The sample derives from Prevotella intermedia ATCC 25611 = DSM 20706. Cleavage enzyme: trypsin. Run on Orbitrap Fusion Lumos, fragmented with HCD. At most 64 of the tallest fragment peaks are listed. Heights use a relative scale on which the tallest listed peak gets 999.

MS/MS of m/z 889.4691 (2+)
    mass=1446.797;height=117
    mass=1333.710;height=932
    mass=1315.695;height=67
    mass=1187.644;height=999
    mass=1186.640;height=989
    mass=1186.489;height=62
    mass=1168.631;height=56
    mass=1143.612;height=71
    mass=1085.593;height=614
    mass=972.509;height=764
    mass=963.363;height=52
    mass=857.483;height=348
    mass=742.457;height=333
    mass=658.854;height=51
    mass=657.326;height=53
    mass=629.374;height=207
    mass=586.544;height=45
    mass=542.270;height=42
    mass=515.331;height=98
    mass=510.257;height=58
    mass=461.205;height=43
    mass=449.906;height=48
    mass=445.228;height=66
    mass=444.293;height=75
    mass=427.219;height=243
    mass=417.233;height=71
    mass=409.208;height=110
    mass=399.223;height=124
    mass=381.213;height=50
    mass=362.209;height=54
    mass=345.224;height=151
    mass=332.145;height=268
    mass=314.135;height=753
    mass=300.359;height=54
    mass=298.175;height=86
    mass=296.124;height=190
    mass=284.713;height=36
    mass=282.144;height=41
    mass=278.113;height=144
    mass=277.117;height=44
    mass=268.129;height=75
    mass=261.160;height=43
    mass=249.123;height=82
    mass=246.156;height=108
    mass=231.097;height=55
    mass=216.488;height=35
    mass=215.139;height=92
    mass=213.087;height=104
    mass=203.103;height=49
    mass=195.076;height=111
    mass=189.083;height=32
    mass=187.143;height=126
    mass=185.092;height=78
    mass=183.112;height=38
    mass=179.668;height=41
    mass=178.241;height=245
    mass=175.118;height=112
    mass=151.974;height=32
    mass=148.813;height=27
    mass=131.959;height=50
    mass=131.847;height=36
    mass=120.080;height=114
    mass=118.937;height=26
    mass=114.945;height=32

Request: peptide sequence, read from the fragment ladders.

With a charge of 2+, the precursor at m/z 889.4691 amounts to 1776.924 Da as a neutral molecule.

The y ions, taken from the C-terminus, build up from water plus a proton (19.018):
y1 175.118: +156.100 = R
y2 246.156: +71.038 = A
y3 345.224: +99.068 = V
y4 444.293: +99.069 = V
y5 515.331: +71.038 = A
y6 629.374: +114.043 = N
y7 742.457: +113.083 = L/I
y8 857.483: +115.026 = D
y9 972.509: +115.026 = D
y10 1085.593: +113.084 = L/I
y11 1186.640: +101.047 = T
y12 1333.710: +147.070 = F
y13 1446.797: +113.087 = L/I
Interval from the last y ion to the full peptide (MH+): 331.13 = a gap (residues unknown)

b series, read from the N-terminus, starting from a proton (1.007):
b2 231.097: +230.090 = tentatively E + T, or M + V, order unknown
b3 332.145: +101.048 = T
b4 445.228: +113.083 = L/I

Together the steps give {230.090}TLFTLDDLNAVVAR, with each open stretch written as its mass. Read L as L or I.

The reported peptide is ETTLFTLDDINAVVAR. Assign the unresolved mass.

Gap 230.090 -> ET (230.090)
Peptide mass: 1776.926 Da (calculated).

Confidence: 99%
Fragment assignments: 120.080: imm F | 175.118: y1 | 187.143: internal-TL-CO | 203.103: a2 | 213.087: b2-H2O | 215.139: internal-TL | 231.097: b2 | 246.156: y2 | 249.123: internal-FT | 261.160: internal-LF | 314.135: b3-H2O | 332.145: b3 | 345.224: y3 | 362.209: internal-TLF | 417.233: a4 | 427.219: b4-H2O | 444.293: y4 | 445.228: b4 | 515.331: y5 | 629.374: y6 | 742.457: y7 | 857.483: y8 | 972.509: y9 | 1085.593: y10 | 1168.631: y11-H2O | 1186.640: y11 | 1187.644: y11 iso1 | 1315.695: y12-H2O | 1333.710: y12 | 1446.797: y13